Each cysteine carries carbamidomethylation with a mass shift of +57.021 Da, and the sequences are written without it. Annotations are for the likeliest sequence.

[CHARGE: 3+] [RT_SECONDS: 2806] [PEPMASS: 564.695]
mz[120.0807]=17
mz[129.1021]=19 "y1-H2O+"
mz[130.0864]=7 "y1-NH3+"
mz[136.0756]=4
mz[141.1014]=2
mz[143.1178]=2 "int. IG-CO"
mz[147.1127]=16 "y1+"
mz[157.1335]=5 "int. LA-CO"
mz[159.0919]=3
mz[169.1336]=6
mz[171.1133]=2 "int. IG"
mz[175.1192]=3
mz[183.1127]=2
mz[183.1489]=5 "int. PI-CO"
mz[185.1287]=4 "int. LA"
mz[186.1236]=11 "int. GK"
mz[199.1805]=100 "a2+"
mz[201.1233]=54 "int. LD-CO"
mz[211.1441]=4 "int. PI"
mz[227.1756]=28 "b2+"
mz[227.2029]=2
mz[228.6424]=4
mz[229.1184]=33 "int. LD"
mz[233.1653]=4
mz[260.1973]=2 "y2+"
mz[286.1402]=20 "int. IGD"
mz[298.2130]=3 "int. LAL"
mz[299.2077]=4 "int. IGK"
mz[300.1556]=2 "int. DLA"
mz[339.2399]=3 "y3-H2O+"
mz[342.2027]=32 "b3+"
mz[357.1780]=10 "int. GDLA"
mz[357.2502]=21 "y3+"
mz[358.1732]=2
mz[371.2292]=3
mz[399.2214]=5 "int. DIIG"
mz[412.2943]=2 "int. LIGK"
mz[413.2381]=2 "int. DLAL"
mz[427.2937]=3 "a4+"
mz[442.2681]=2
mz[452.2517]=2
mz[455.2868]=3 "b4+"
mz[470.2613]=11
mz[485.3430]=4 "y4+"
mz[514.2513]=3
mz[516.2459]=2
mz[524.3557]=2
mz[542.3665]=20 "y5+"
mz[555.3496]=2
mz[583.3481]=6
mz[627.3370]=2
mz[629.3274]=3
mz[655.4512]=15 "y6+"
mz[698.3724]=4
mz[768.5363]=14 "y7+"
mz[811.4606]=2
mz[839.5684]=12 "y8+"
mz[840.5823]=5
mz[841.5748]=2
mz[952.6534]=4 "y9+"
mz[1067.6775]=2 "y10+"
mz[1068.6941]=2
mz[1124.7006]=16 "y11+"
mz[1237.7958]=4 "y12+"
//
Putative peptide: LLDIIGDLALIGKPIK
Posterior probability: 99%
PTMs: none | Elemental formula: C80H142N18O21 | Calculated monoisotopic mass: 1691.0597 Da | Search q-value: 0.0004 | Order not fixed by the main ion series: none

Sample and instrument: Digestion of the proteins employed trypsin. Recorded with HCD fragmentation (instrument: Q Exactive HF).